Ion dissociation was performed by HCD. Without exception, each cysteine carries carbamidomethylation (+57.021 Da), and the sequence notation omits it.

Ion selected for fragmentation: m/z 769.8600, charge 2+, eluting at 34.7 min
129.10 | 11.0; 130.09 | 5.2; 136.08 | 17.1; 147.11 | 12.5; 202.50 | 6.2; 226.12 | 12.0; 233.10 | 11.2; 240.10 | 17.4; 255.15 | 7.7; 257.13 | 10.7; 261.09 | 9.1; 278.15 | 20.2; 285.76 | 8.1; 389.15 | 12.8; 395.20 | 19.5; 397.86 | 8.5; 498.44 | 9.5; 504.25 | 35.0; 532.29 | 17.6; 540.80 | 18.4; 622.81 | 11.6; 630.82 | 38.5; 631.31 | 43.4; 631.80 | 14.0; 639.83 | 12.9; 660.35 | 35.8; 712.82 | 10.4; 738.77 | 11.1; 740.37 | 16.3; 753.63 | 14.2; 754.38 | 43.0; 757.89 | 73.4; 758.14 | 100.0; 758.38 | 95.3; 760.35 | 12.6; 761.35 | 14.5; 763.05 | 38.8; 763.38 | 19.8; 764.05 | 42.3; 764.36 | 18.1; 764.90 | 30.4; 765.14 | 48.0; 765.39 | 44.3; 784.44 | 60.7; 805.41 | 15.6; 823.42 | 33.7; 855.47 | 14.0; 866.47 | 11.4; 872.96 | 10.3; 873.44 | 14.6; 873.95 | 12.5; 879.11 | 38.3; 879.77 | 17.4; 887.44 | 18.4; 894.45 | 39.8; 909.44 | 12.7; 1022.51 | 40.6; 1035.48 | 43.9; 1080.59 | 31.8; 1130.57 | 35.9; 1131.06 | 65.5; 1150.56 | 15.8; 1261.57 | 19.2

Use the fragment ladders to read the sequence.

The precursor is at m/z 769.8600, its charge is 2+, and its neutral mass is 1537.705 Da.

Starting from water plus a proton (19.018), the y series reads from the C-terminus:
y1 147.11: +128.09 = K
y2 278.15: +131.04 = M
y4 504.25: +226.10 = a gap that could be E + P
y5 660.35: +156.10 = R
y6 823.42: +163.07 = Y
y7 894.45: +71.03 = A
y8 1022.51: +128.06 = Q
y9 1150.56: +128.05 = Q
MH+ minus the last y ion: 388.15 = an open gap

b series, reading in from the N-terminus, initial value a proton (1.007):
b2 261.09: +260.08 = a gap that could be E + M
b3 389.15: +128.06 = Q
b? 1035.48: +646.33 = an open gap
b? 1261.57: +226.09 = a gap that could be E + P
Subtract the last b ion from the whole peptide (MH+, less water): 259.13 = a gap that could be K + M

Partial sequence: <gap 260.08>QQQAYR<gap 226.09>MK.

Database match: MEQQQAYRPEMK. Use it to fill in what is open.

- ME: calculated 260.083, observed 260.08
- PE: calculated 226.095, observed 226.09
Total: 1537.702 Da calculated, 1537.705 Da from the precursor.

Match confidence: 0.99
Identified fragments: 147.11 (y1), 278.15 (y2), 504.25 (y4), 660.35 (y5), 823.42 (y6), 894.45 (y7), 1022.51 (y8), 1150.56 (y9), 261.09 (b2), 389.15 (b3), 1035.48 (b8), 1261.57 (b10), 129.10 (y1-H2O), 130.09 (y1-NH3), 805.41 (y6-H2O), 630.82 (y10-H2O 2+), 233.10 (a2), 761.35 (precursor-NH3 2+), 136.08 (imm. Y), 631.31 (y10-H2O 2+ iso1)